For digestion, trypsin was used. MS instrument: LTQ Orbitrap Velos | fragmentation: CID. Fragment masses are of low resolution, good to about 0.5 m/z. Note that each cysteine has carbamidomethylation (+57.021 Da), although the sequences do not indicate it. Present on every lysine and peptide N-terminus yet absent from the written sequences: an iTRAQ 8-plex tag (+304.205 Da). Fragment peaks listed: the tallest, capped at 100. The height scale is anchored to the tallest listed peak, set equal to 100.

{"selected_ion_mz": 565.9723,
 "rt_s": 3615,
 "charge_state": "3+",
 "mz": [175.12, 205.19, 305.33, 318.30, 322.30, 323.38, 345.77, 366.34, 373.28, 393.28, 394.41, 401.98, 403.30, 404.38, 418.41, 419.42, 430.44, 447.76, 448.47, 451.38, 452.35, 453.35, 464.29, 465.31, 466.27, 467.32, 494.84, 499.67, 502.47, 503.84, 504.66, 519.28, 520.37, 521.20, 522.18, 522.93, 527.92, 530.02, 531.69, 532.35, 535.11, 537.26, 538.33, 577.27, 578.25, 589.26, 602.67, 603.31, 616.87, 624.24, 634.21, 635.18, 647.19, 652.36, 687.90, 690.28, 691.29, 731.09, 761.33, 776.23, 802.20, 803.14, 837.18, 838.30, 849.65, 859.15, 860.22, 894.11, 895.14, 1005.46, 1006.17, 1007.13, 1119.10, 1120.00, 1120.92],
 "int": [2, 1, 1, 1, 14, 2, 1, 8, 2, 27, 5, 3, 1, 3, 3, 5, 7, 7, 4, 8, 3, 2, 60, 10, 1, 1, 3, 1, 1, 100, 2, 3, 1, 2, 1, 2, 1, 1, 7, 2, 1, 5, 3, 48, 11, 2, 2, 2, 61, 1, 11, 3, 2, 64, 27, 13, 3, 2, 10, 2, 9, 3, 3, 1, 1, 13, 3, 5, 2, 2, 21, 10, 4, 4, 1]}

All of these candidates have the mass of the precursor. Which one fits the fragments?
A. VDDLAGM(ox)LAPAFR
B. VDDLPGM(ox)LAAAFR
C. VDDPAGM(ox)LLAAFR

C
Matched b and y ions by option: 9 for A, 11 for B and 22 for C.

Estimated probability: 99%
What each peak is: 322.30 (y2), 393.28 (y3), 394.41 (y3 isotope), 419.42 (y7 2+), 447.76 (y8 2+), 464.29 (y4), 465.31 (y4 isotope), 494.84 (b7-H2O 2+), 503.84 (b7 2+), 519.28 (b2), 520.37 (b2 isotope), 531.69 (y10 2+), 577.27 (y5), 578.25 (y5 isotope), 616.87 (b9 2+), 634.21 (b3), 635.18 (b3 isotope), 652.36 (b10 2+), 687.90 (b11 2+), 690.28 (y6), 691.29 (y6 isotope), 761.33 (b12 2+), 802.20 (b5), 803.14 (b5 isotope), 837.18 (y7), 838.30 (y7 isotope), 859.15 (b6), 860.22 (b6 isotope), 1006.17 (b7), 1007.13 (b7 isotope)